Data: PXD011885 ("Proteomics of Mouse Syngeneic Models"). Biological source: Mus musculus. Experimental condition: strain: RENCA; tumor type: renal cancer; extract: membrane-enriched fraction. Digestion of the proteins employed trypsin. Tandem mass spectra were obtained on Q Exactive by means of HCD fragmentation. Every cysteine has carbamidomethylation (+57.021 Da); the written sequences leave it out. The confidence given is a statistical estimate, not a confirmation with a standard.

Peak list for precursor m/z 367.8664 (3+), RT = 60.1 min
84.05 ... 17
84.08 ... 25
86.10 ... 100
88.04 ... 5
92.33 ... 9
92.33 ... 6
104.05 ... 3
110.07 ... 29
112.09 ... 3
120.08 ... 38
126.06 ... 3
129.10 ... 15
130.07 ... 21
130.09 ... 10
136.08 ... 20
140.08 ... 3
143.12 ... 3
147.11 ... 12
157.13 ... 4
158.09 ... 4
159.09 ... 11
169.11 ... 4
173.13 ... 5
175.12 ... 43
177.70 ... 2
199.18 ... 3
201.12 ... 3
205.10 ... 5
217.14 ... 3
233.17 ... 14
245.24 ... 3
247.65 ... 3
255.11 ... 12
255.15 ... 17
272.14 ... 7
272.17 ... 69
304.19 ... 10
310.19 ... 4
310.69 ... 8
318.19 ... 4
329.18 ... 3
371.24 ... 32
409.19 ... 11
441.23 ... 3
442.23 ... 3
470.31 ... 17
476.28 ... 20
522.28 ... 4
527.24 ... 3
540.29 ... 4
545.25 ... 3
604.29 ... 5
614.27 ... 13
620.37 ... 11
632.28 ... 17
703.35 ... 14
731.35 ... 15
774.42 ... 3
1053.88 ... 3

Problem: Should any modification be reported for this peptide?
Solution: No modification to report.

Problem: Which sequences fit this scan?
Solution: DRWSSVVPR (confidence 0.99)

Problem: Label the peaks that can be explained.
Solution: y(2) = 272.17; y(1) = 175.12; y(3) = 371.24; y(2)-NH3 = 255.15; b(5) = 632.28; y(4) = 470.31; b(6) = 731.35; a(6) = 703.35; b(5)-H2O = 614.27; b(2)-NH3 = 255.11; imm. W = 159.09; b(2) = 272.14; a(5) = 604.29; a(1) = 88.04; y(1)-NH3 = 158.09; b(4) = 545.25; b(4)-H2O = 527.24; imm. R-NH3 = 112.09

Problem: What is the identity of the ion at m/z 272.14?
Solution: Ion b(2) is the peak at m/z 272.14: the first 2 residues (DR), charge 1+.